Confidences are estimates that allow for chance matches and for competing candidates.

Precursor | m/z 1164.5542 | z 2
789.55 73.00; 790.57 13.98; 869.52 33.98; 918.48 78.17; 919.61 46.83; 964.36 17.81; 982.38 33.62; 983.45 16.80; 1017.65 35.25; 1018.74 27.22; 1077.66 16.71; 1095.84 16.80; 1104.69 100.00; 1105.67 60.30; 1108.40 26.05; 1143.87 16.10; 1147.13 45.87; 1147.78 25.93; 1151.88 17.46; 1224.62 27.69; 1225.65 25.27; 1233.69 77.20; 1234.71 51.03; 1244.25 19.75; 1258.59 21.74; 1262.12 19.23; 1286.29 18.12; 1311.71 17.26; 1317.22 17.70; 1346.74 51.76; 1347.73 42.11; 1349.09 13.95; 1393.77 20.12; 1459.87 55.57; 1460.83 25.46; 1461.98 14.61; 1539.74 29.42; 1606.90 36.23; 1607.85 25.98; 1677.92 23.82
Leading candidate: IDDGSYAFLLESVESQENVGR
Confidence: very strong, 99%
Precursor mass error: +0.9 ppm; Explained intensity: 75%; Stretches of unproven order: D2-Y6, S15-R21
Ions assigned: y10 at 1104.69 | y8 at 918.48 | y11 at 1233.69 | y7 at 789.55 | y10+i at 1105.67 | y13 at 1459.87 | y12 at 1346.74 | y11+i at 1234.71 | y8+i at 919.61 | y12+i at 1347.73 | y14 at 1606.90 | y9 at 1017.65 | b8 at 869.52 | b14 at 1539.74 | b11 at 1224.62 | y9+i at 1018.74 | y20^2 at 1108.40 | y14+i at 1607.85 | y13+i at 1460.83 | b11+i at 1225.65 | y15 at 1677.92 | b12 at 1311.71 | b10-H2O at 1077.66 | y7+i at 790.57

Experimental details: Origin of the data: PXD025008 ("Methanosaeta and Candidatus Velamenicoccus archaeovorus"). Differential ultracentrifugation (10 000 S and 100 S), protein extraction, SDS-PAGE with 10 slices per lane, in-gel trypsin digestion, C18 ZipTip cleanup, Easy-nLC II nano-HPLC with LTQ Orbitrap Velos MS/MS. Peptides were generated by digestion with trypsin. The spectra come from LTQ Orbitrap Velos, and fragmentation was by CID. Expect fragment mass errors of up to 0.5 m/z.